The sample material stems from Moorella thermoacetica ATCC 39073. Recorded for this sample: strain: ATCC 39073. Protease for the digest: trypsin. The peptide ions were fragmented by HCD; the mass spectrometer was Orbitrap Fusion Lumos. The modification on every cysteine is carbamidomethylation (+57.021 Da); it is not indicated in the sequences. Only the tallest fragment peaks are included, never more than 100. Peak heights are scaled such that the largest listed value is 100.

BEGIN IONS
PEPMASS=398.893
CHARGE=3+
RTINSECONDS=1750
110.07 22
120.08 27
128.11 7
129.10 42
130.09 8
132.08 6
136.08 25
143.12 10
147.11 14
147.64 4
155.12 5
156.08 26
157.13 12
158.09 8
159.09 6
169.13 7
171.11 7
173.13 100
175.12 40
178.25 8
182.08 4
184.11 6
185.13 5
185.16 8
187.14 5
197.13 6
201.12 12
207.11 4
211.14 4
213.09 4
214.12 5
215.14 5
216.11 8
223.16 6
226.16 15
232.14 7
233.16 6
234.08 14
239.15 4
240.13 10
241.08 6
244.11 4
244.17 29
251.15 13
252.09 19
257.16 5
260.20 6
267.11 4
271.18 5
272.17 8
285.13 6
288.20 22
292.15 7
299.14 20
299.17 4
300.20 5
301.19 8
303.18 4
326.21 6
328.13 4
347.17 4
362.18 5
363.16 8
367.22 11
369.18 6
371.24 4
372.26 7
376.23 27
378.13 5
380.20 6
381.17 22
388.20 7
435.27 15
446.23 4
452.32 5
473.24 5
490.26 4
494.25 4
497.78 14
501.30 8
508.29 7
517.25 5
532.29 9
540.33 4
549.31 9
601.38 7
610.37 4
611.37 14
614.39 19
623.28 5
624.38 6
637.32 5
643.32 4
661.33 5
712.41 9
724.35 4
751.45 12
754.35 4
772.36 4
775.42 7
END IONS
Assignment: SLGWHLEKPK
Confidence: 0.99
Modified residues: none
Monoisotopic mass: 1193.6557 Da
Intensity explained: 38%
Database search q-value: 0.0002
Observed mass: 1193.657 Da
Cleavage: one end was not made by the enzyme
Residues the ladder does not order: S1-L2, G3-W4
Explained peaks: 110.07: imm H; 129.10: y1-H2O; 130.09: y1-NH3; 147.11: y1; 159.09: imm W; 173.13: a2; 201.12: b2; 226.16: y2-H2O; 240.13: b3-H2O; 244.17: y2; 367.22: y6-H2O++; 372.26: y3; 376.23: y6++; 381.17: int. GWH; 494.25: int. LGWH; 497.78: y8++; 501.30: y4; 508.29: int. HLEK; 614.39: y5; 751.45: y6